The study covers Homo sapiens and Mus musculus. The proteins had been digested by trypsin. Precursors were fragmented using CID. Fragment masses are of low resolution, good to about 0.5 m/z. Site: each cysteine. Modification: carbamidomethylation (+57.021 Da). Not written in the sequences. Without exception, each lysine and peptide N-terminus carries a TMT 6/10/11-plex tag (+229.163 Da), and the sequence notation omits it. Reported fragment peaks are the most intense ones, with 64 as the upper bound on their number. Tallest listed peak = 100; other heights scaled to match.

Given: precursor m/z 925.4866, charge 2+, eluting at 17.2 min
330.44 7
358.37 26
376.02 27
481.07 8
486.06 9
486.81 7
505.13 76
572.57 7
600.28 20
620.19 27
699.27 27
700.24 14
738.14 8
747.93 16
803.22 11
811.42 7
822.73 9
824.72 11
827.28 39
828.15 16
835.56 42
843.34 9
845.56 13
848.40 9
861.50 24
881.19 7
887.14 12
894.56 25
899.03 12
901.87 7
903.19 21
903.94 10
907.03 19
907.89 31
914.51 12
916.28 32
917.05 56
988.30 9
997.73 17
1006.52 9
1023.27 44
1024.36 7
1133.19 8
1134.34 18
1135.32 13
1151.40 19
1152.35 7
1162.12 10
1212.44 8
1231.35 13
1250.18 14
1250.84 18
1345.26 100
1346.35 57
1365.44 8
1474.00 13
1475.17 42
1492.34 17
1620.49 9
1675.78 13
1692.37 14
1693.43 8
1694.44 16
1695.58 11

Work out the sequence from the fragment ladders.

The precursor at m/z 925.4866, charge 2+, has a neutral mass of 1848.959 Da.

y-ion series, C-terminus onward, starting at 19.018 (water plus a proton):
y1 376.02: +357.00 = K(+229.16)
y2 505.13: +129.11 = E
y3 620.19: +115.06 = D
y5 835.56: +215.37 = perhaps N + T, or Q + S (order unknown)
y7 1023.27: +187.71 = perhaps G + M, or S + T (order unknown)
y8 1151.40: +128.13 = Q
y? 1492.34: +340.94 = a gap (residues unknown)
Between the last y ion and the whole peptide (MH+): 357.63 = Q with the terminal +229.16

b ladder (N-terminus first), start = proton (1.007):
b2 486.06: +485.05 = a gap consistent with Q + Q, after taking off the terminal +229.16
b3 600.28: +114.22 = N
b4 699.27: +98.99 = V
b5 827.28: +128.01 = Q
b6 914.51: +87.23 = S
b? 1345.26: +430.75 = a gap (residues unknown)
The gap from the last b ion to the whole peptide (MH+, less water) is 486.70, which corresponds to perhaps E + K(+229.16) (order unknown)

From b 486.06, y 1492.34 and the neutral mass: 127.43 = Q
From b 914.51, y 835.56 and the neutral mass: 100.90 = T

Together the steps give QQNVQST[215.37 Da]DEK, with each open stretch written as its mass.

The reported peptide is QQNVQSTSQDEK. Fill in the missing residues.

215.37 Da is SQ, whose residues add up to 215.091.
Total: 1848.958 Da calculated, 1848.959 Da from the precursor.

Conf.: 0.99
Assignments: 376.02 is y1; 505.13 is y2; 620.19 is y3; 835.56 is y5; 1023.27 is y7; 1151.40 is y8; 1492.34 is y11; 486.06 is b2; 600.28 is b3; 699.27 is b4; 827.28 is b5; 914.51 is b6; 1345.26 is b10; 1134.34 is y8-NH3; 1212.44 is b9-H2O; 916.28 is precursor-H2O²⁺; 700.24 is b4+i; 828.15 is b5+i; 1024.36 is y7+i; 1135.32 is y8-NH3+i; 1152.35 is y8+i; 1346.35 is b10+i